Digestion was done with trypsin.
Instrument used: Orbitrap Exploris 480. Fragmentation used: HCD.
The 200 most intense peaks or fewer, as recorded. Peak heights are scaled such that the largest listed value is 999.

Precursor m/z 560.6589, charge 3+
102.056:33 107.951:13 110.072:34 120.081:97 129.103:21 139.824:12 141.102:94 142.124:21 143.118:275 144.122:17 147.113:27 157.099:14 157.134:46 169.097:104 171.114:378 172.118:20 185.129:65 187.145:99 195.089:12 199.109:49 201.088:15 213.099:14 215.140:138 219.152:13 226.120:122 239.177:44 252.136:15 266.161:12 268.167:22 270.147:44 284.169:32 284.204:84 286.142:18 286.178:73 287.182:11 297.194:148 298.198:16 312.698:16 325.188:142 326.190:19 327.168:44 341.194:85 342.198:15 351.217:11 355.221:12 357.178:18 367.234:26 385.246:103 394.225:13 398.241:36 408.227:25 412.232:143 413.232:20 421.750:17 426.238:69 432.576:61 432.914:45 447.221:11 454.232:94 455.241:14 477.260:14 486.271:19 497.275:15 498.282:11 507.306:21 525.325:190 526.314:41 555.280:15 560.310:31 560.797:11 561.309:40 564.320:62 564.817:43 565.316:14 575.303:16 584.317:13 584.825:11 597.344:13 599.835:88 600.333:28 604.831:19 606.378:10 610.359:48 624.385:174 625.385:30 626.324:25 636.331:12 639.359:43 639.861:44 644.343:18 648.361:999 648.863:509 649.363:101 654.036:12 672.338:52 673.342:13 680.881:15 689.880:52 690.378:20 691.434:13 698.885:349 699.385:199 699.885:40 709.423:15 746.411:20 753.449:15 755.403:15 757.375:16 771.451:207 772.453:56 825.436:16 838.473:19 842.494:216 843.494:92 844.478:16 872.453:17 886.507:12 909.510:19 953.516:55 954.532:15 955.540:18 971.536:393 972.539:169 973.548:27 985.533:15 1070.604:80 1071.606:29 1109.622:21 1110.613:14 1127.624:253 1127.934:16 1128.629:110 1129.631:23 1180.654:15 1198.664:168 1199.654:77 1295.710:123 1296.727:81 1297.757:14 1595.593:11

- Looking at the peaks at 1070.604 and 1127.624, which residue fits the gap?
  The step is 57.020; glycine (G) has residue mass 57.021 and matches it.

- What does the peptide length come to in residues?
  It has 17 residues.

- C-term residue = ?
  The residue is lysine (K).

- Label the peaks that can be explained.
  648.361 -> y13++; 648.863 -> y13++ isotope; 971.536 -> y9; 171.114 -> b2; 698.885 -> y14++; 143.118 -> a2; 1127.624 -> y11; 842.494 -> y8; 771.451 -> y7; 699.385 -> y14++ isotope; 624.385 -> y6; 972.539 -> y9 isotope; 1198.664 -> y12; 412.232 -> y4; 325.188 -> int PAGV; 215.140 -> int IT; 1295.710 -> y13; 226.120 -> int PAG; 1128.629 -> y11 isotope; 169.097 -> int PA; 385.246 -> b4; 649.363 -> y13++ 2nd isotope; 187.145 -> int IT-CO; 120.081 -> Imm-F; 454.232 -> int PAGVE; 141.102 -> int PA-CO; 843.494 -> y8 isotope; 599.835 -> y12++; 341.194 -> y3; 1070.604 -> y10; 286.178 -> int AIT; 185.129 -> int AI; 564.320 -> y11++; 772.453 -> y7 isotope; 953.516 -> y9-H2O; 689.880 -> y14-H2O++; 199.109 -> int TP; 610.359 -> b7; 157.134 -> int AI-CO; 327.168 -> int TPAG; 270.147 -> int TPA; 639.861 -> y13-H2O++ isotope; 639.359 -> y13-H2O++; 564.817 -> y11++ isotope; 699.885 -> y14++ 2nd isotope; 110.072 -> Imm-H; 102.056 -> Imm-E; 625.385 -> y6 isotope; 1071.606 -> y10 isotope; 600.333 -> y12++ isotope; 147.113 -> y1; 973.548 -> y9 2nd isotope; 367.234 -> b4-H2O; 1129.631 -> y11 2nd isotope; 268.167 -> int AIT-H2O; 1109.622 -> y11-H2O; 129.103 -> y1-H2O; 413.232 -> y4 isotope; 690.378 -> y14-H2O++ isotope; 172.118 -> b2 isotope; 909.510 -> b10; 838.473 -> b9; 486.271 -> y9++; 326.190 -> int PAGV isotope; 286.142 -> int GVE; 357.178 -> int AGVE; 144.122 -> a2 isotope; 421.750 -> y8++; 312.698 -> y6++; 252.136 -> int TPA-H2O; 709.423 -> b8; 201.088 -> int EA; 1180.654 -> y12-H2O; 342.198 -> y3 isotope; 565.316 -> y11++ 2nd isotope; 157.099 -> int GV; 394.225 -> y4-H2O; 195.089 -> int GH; 266.161 -> y2-H2O; 287.182 -> int AIT isotope

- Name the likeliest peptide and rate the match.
  VAITPAGVEAFVLAGHK
Assignment confidence: 99%
Lower-ranked matches: none

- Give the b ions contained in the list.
  b2, b4, b7, b8, b9 and b10.

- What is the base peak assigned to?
  The m/z 648.361 peak is y13++, meaning the last 13 residues (PAGVEAFVLAGHK), charge 2+.

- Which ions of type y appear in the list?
  y1, y3, y4, y6, y7, y8, y9, y10, y11, y12, y13 and y14.